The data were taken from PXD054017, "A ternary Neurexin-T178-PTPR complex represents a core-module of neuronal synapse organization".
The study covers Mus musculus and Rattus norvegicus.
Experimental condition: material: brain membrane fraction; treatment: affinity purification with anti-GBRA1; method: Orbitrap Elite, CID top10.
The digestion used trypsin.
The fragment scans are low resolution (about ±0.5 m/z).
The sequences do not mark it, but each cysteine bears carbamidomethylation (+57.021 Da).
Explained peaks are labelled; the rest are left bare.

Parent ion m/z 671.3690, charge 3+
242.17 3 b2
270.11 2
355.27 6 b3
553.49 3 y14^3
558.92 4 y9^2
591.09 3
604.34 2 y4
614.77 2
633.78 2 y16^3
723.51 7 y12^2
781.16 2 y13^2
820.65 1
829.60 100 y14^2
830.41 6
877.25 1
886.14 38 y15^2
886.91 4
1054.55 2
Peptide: IKIPDLTDVNAIDRWSR (prob. 0.90)
PTMs: none
Elemental formula: C89H146N26O27
Explained intensity: 89%
Cleavages seen: 7 of 16
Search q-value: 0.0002